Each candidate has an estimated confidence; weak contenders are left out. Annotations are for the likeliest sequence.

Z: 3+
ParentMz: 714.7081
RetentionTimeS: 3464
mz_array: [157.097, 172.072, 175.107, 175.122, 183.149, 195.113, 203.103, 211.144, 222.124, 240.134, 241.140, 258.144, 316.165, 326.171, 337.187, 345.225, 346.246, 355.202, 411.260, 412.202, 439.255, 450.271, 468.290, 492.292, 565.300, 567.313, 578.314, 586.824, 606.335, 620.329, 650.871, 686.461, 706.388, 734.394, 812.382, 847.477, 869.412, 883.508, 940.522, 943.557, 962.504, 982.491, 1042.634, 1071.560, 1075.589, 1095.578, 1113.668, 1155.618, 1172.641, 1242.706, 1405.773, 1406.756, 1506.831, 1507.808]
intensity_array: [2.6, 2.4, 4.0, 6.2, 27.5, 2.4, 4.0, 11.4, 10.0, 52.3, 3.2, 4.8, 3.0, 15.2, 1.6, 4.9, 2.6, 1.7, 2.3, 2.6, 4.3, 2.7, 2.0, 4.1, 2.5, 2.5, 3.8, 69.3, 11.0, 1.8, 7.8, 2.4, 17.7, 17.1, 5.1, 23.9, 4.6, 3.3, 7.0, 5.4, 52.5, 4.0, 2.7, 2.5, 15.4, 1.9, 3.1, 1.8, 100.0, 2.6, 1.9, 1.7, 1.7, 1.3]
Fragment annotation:
  346.246 y3 +KAK
  686.461 y6 +LNI
  943.557 y8 +EQ
  1042.634 y9 +V
  1113.668 y10 +A
  1242.706 y11 +E
  1405.773 y12 +Y
  1506.831 y13 +T
  203.103 b2 +TT
  175.107 a2
  1071.560 precursor^2
Proposed sequence: TTGNVYTYEAVEQLNIKAK
P(correct): 90%
PTMs: none; Calculated mass: 2141.1004 Da; Error: +0.9 ppm; Species: Mus musculus
Looks chimeric with: EKPIDLQNFGLR, charge 2, m/z 715.39; its peaks: b2 258.144, y3 345.225, y4 492.292, y5 606.335, y6 734.394, y7 847.477, y8 962.504, y9 1075.589, y10 1172.641

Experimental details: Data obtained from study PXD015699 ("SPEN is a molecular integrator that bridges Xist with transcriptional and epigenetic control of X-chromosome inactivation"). Origin (species): Mus musculus. Conditions of this sample: material: nuclear extract; extract: GFP-trap immunoprecipitate. The enzyme used for digestion was trypsin. Which instrument and fragmentation? Q Exactive HF-X and HCD.